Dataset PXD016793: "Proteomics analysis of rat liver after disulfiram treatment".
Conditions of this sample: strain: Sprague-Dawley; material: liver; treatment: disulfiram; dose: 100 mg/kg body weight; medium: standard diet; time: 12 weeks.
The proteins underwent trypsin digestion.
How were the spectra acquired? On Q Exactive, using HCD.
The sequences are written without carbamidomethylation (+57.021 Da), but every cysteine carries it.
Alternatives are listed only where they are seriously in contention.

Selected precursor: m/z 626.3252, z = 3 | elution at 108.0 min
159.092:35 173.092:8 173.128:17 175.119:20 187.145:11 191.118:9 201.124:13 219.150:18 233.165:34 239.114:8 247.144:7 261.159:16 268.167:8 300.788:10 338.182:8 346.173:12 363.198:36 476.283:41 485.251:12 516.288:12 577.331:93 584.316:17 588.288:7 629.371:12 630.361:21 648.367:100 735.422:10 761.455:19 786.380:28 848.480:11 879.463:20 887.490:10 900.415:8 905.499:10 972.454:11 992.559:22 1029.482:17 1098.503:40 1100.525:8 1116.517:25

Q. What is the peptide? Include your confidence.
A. FVTHVSDWGSLATISTR
Estimated confidence: high, 99%

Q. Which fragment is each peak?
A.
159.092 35 immonium W
173.092 8 internal AT
173.128 17 internal VT-CO
175.119 20 y1
187.145 11 ?
191.118 9 ?
201.124 13 internal VT
219.150 18 a2
233.165 34 ?
239.114 8 internal TH
247.144 7 b2
261.159 16 ?
268.167 8 ?
300.788 10 ?
338.182 8 internal VTH
346.173 12 y3-NH3
363.198 36 y3
476.283 41 y4
485.251 12 b4
516.288 12 ?
577.331 93 y5
584.316 17 b5
588.288 7 ?
629.371 12 ?
630.361 21 y6-H2O
648.367 100 y6
735.422 10 ?
761.455 19 y7
786.380 28 b7
848.480 11 y8
879.463 20 ?
887.490 10 y9-H2O
900.415 8 ?
905.499 10 y9
972.454 11 b8
992.559 22 ?
1029.482 17 b9
1098.503 40 b10-H2O
1100.525 8 ?
1116.517 25 b10